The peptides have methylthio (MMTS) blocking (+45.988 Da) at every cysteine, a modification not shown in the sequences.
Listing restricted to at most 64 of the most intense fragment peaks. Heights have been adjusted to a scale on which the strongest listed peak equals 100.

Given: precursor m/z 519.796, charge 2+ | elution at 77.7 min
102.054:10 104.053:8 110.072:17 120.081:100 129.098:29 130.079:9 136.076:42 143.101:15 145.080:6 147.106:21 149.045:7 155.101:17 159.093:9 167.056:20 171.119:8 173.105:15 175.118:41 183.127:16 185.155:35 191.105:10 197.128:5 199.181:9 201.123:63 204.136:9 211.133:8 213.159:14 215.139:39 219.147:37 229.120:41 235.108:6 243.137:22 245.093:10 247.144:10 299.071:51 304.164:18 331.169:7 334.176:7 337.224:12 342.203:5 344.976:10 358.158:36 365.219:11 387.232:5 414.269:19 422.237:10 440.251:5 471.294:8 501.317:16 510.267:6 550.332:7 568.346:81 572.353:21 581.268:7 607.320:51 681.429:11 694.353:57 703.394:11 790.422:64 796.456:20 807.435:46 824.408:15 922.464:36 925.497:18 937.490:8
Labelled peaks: 204.136 = y2 +GK | 414.269 = y4 +PL | 471.294 = y5 +G | 568.346 = y6 +P | 681.429 = y7 +L | 796.456 = y8 +D | 925.497 = y9 +E | 243.137 = b2 +IE | 358.158 = b3 +D | 607.320 = b6-H2O | 215.139 = a2 | 365.219 = internal LPGP | 422.237 = internal PGPLG | 102.054 = E immonium
Peptide: IEDLPGPLGK
Conf.: 99%
Mods: none
Molecular formula: C47H79N11O15
Matched intensity: 25%
From protein: F-box protein 44 (A0A8V0ZH27)
Residues: 104-113
Residues whose order the peaks leave open: P7-L8, G9-K10

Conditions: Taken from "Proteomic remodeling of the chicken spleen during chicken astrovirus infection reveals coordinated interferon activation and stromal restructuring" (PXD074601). Sample origin: Gallus gallus. Cleaved with trypsin. MS instrument: Q Exactive.